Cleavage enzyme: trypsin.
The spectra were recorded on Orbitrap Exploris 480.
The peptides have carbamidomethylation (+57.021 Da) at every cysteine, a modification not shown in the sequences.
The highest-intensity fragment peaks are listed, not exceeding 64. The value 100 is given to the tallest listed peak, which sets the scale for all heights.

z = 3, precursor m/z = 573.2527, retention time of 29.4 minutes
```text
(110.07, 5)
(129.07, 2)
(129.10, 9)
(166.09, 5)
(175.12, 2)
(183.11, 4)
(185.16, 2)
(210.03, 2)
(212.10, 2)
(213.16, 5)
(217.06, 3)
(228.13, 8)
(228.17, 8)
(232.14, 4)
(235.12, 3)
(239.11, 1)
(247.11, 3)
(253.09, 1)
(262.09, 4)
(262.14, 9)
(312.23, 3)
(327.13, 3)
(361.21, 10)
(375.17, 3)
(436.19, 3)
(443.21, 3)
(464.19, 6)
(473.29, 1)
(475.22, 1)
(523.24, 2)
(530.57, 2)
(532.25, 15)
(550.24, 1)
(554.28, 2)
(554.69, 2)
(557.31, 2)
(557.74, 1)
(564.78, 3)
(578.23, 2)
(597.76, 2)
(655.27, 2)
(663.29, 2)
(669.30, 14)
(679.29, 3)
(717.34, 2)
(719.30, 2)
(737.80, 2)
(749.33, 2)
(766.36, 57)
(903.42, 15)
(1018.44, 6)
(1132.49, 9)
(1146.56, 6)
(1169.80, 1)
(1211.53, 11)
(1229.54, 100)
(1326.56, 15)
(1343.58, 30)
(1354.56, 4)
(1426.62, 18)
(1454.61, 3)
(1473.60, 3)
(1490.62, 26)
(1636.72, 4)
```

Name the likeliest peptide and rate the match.
GAVM(+15.99)NPNDHPHGGGEGR (high)

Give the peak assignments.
{"110.07": "H immonium", "129.07": "b2", "175.12": "y1", "212.10": "int. NP", "228.13": "b3", "232.14": "y2", "235.12": "int. HP", "247.11": "int. VM(+15.99)", "253.09": "int. DH", "262.09": "int. M(+15.99)N", "327.13": "int. PND", "375.17": "b4", "443.21": "y9-H2O 2+", "464.19": "int. PNDH", "475.22": "y5", "530.57": "y15 3+", "532.25": "y6", "557.74": "y11-H2O 2+", "663.29": "y13-H2O 2+", "669.30": "y7", "679.29": "b14 2+", "749.33": "y8-NH3", "766.36": "y8", "903.42": "y9", "1018.44": "y10", "1132.49": "y11", "1211.53": "y12-H2O", "1229.54": "y12", "1326.56": "y13-NH3", "1343.58": "y13", "1426.62": "y14-CH4SO", "1473.60": "y14-NH3", "1490.62": "y14"}